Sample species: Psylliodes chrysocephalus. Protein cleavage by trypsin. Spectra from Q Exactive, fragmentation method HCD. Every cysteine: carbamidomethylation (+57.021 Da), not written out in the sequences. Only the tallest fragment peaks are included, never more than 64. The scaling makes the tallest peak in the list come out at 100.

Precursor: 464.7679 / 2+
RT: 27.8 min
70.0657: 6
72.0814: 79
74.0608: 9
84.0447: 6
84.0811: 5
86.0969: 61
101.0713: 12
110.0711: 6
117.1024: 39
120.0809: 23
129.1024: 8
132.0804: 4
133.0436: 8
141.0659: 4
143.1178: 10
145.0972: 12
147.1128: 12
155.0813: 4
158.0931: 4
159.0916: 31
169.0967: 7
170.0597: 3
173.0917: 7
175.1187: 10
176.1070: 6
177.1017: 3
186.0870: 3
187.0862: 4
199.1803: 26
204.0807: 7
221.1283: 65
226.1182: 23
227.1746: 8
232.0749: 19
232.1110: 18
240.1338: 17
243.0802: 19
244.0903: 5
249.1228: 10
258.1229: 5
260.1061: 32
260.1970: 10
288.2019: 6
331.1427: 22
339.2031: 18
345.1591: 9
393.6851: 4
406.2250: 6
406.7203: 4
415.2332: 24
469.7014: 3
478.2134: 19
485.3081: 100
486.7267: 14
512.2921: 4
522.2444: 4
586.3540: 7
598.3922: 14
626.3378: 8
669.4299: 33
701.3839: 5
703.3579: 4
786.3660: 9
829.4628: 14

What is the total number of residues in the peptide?
8 residues.

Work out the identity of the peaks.
147.11	y1 +K
260.20	y2 +I
485.31	y4 +PQ
598.39	y5 +L
669.43	y6 +A
829.46	y7 +C
415.23	y7++
260.11	b2 +VC
331.14	b3 +A
129.10	y1-H2O
406.72	y7-NH3++
232.11	a2
204.08	internal CA-CO
226.12	internal PQ
232.07	internal CA
339.20	internal LPQ
345.16	internal CAL
70.07	imm P
72.08	imm V
84.04	imm Q-NH3
84.08	imm K-NH3
86.10	imm L/I
101.07	imm Q
133.04	imm C(cam)

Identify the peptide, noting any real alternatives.
VCALPQIK [0.99]

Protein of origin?
glutathione transferase (PSYICH_LOCUS2225, A0A9P0CL09), residues 189 to 196.